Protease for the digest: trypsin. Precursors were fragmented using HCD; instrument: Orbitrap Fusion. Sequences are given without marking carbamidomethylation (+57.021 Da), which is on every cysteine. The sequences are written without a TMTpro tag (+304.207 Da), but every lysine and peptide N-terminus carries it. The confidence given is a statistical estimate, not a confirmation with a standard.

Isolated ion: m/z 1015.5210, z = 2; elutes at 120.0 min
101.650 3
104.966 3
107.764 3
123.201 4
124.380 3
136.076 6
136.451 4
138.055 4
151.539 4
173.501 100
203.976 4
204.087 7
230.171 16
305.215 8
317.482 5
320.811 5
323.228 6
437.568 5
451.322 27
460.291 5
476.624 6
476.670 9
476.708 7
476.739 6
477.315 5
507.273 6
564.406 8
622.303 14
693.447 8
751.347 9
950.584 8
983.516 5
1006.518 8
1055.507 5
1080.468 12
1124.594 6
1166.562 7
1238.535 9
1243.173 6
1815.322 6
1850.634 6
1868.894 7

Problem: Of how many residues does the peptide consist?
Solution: Residue count: 13.

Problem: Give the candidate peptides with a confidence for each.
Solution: SDDEVDDSAVELK
Estimated confidence: very strong, 99%

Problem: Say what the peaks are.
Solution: {"451.322": "y1", "564.406": "y2", "693.447": "y3", "950.584": "y6", "507.273": "b2", "622.303": "b3", "751.347": "b4", "1080.468": "b7", "1238.535": "b9", "1006.518": "precursor-H2O^2", "305.215": "intact tag"}

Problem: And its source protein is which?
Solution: Collagen alpha-3(VI) chain (Col6a3, E9PWQ3), residues 1345 to 1357.